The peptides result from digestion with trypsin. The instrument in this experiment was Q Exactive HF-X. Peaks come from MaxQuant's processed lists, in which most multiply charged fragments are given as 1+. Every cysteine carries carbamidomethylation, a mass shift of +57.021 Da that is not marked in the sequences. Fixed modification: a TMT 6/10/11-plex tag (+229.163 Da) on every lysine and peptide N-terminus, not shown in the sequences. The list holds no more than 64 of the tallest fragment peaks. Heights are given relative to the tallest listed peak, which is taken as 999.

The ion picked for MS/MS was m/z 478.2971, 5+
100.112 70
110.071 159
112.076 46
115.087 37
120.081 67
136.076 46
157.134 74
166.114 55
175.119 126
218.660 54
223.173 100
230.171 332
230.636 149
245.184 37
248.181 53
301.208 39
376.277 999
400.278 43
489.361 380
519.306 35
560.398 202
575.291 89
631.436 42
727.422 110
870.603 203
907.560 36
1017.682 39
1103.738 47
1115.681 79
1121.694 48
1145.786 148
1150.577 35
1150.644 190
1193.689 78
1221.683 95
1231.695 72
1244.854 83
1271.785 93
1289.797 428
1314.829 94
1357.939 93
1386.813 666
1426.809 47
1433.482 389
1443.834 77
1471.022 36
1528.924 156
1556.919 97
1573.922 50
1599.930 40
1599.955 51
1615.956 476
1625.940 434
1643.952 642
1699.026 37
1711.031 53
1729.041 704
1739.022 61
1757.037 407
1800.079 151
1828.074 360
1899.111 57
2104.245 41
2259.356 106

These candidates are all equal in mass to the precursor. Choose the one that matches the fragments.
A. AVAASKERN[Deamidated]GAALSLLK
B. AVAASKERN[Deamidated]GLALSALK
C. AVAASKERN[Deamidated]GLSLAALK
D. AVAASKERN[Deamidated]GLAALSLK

The answer is C, AVAASKERN[Deamidated]GLSLAALK.

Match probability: 95%
Peak labels:
| m/z | ion |
|---|---|
| 376.277 | y1 |
| 489.361 | y2 |
| 245.184 | y2^2+ |
| 560.398 | y3 |
| 631.436 | y4 |
| 301.208 | b1 |
| 400.278 | b2 |
| 1115.681 | b7 |
| 1271.785 | b8 |
| 1386.813 | b9 |
| 1443.834 | b10 |
| 1556.919 | b11 |
| 1643.952 | b12 |
| 1757.037 | b13 |
| 1828.074 | b14 |
| 1899.111 | b15 |
| 1426.809 | b10-17 |
| 1625.940 | b12-18 |
| 1739.022 | b13-18 |
| 1528.924 | a11 |
| 1615.956 | a12 |
| 1729.041 | a13 |
| 1800.079 | a14 |
| 230.171 | intact tag |